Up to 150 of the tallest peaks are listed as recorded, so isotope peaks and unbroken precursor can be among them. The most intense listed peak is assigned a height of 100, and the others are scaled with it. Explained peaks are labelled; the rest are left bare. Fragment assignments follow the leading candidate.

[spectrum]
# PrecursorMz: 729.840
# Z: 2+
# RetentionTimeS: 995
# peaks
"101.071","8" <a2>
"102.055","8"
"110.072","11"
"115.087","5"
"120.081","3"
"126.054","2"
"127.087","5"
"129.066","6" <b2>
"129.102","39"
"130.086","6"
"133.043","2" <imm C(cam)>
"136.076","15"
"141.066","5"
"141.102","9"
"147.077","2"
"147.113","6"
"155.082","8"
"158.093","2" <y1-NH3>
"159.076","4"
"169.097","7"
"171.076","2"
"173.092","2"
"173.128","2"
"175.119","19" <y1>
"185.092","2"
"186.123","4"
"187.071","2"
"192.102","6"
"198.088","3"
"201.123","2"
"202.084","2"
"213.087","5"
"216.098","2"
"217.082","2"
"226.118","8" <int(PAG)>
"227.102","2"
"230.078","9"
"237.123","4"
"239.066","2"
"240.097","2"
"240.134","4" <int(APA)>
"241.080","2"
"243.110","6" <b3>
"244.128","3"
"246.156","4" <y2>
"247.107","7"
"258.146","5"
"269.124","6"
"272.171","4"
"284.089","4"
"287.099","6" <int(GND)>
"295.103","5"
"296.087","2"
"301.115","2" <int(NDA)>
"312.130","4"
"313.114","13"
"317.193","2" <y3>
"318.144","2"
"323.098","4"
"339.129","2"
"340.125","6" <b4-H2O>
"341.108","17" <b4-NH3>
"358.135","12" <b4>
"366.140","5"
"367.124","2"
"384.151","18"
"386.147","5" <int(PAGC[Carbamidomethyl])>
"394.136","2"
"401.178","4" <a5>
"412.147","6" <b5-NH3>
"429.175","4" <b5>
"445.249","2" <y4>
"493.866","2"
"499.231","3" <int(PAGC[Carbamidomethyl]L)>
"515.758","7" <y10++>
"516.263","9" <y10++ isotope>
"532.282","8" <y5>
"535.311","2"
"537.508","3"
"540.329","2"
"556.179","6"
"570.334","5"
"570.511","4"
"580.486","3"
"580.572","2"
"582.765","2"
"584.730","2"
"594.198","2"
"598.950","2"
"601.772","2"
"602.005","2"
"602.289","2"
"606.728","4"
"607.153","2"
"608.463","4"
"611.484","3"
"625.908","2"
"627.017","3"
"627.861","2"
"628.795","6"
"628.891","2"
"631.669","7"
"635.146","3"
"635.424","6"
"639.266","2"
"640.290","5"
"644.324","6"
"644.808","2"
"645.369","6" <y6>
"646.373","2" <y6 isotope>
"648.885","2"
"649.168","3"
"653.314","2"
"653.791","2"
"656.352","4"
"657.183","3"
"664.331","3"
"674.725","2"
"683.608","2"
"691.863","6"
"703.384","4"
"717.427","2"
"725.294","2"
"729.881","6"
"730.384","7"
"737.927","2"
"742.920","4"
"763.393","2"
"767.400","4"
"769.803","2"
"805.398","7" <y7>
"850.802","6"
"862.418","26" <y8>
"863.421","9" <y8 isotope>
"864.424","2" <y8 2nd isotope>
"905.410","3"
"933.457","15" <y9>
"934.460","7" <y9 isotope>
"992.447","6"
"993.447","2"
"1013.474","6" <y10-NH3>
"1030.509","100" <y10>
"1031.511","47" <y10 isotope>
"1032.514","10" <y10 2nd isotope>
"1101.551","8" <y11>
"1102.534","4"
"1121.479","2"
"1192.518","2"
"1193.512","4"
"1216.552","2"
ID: AGNDAPAGC[Carbamidomethyl]LSQAAR
Confidence: near certain, 99%
Elemental formula: C57H95N21O22S | Monoisotopic mass: 1457.6681 Da | Intensity explained: 46% | Bond coverage: 13 of 14 | Taxon: Homo sapiens | Observed mass: 1457.665 Da | Order not fixed by the main ion series: A1-G2

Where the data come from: Biological source: Homo sapiens. For digestion, trypsin was used. For these spectra the fragmentation method was HCD.